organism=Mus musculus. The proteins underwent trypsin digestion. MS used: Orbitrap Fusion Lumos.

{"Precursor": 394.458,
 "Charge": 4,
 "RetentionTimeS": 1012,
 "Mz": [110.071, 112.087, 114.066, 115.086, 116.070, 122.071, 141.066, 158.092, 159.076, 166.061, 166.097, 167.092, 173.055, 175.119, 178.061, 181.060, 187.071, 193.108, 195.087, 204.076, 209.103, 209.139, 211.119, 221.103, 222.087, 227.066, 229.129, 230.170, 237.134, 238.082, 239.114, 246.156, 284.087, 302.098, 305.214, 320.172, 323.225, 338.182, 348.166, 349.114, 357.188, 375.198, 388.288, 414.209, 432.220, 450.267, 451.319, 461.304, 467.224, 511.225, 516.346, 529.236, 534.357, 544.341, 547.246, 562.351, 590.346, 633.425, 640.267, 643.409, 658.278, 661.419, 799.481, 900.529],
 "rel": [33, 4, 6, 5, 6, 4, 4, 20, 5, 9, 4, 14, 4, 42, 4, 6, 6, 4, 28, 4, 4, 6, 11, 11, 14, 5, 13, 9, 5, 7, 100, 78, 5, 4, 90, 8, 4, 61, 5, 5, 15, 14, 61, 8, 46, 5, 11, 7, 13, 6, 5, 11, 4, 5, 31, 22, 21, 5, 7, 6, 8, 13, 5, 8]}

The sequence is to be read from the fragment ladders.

The precursor appears at m/z 394.458 with charge 4+; its neutral mass is 1573.803 Da.

Reading the y ions from the C-terminus, with water plus a proton (19.018) as the start:
y1 175.119: +156.101 = R
y2 246.156: +71.037 = A
y3 375.198: +129.042 = E
y4 432.220: +57.022 = G
y5 547.246: +115.026 = D
Spacing between the final y ion and MH+: 1027.56 = a stretch that the mass alone does not identify

Here is the b series, read from the N-terminus and starting from a proton (1.007):
b2 239.114: +238.107 = possibly H + T
b3 338.182: +99.068 = V
b4 467.224: +129.042 = E

Given the precursor mass, the b ion at 467.224 and the y ion at 547.246 break bonds that are 561.35 apart: possibly E + K(+304.21)

Combined: [gap 238.107]VE[gap 561.35]DGEAR. These steps give only the mass of each gap.

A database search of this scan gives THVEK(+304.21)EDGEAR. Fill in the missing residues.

The gap of 238.107 is TH, calculated 238.107.
The gap of 561.35 is K(+304.21)E, calculated 561.345.
Calculated mass 1573.802 Da; observed 1573.803 Da.

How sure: 99%
Fragment annotation: 239.114 (b2+), 305.214 (tag ion), 246.156 (y2+), 338.182 (b3+), 432.220 (y4+), 175.119 (y1+), 110.071 (immonium H), 547.246 (y5+), 562.351 (internal-EK(+304.21)), 158.092 (y1-NH3+), 357.188 (y3-H2O+), 375.198 (y3+), 229.129 (y2-NH3+), 467.224 (b4+), 661.419 (internal-VEK(+304.21)), 529.236 (y5-H2O+), 221.103 (b2-H2O+), 211.119 (a2+), 658.278 (y6-H2O+), 414.209 (y4-H2O+), 320.172 (b3-H2O+), 187.071 (internal-GE), 643.409 (internal-VEK(+304.21)-H2O), 209.139 (internal-HV-CO), 237.134 (internal-HV), 544.341 (internal-EK(+304.21)-H2O), 450.267 (b5++), 159.076 (internal-GE-CO), 284.087 (internal-EDG-H2O), 112.087 (immonium R-NH3), 534.357 (internal-EK(+304.21)-CO), 173.055 (internal-DG), 302.098 (internal-EDG)